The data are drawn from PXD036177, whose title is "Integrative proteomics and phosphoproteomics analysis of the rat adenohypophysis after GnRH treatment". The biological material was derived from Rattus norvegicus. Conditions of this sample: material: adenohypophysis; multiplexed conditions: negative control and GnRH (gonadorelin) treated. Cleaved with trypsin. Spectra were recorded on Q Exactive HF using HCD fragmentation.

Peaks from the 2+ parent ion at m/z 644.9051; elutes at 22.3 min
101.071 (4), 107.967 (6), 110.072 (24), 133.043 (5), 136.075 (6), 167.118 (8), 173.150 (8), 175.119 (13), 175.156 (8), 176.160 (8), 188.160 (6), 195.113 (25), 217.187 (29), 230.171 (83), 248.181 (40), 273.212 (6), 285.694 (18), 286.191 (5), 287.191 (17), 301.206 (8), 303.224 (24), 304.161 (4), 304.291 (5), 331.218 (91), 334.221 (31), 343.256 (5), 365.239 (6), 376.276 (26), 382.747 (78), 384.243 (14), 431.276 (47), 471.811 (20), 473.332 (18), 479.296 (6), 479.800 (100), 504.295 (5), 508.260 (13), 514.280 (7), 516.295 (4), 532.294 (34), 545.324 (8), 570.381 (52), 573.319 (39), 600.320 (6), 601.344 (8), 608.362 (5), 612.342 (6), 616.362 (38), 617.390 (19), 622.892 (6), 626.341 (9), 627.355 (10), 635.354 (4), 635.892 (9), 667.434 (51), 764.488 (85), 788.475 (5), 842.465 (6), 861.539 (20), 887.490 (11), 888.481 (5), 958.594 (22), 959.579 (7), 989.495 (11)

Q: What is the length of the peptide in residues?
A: A total of 8 residues.

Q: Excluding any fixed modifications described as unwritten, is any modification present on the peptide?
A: Yes, the peptide carries a TMT 6/10/11-plex tag on the N-terminus and a TMT 6/10/11-plex tag on K8.

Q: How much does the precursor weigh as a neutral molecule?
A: 1287.796 Da, where the mass equals 2 times (m/z − 1.00728).

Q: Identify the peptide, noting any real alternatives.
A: [+229.1629]-TPPPPPPK[+229.1629] - confident, 99%

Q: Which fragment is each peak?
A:
167.118 → PP-CO internal
195.113 → PP internal
230.171 → intact tag
303.224 → a1+
331.218 → b1+
334.221 → y4++
376.276 → y1+
382.747 → y5++
431.276 → y6++
473.332 → y2+
479.800 → y7++
570.381 → y3+
667.434 → y4+
764.488 → y5+
861.539 → y6+
958.594 → y7+

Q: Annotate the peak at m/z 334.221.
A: The peak at m/z 334.221 is the ion y4++, which here means the last 4 residues (PPPK), charge 2+.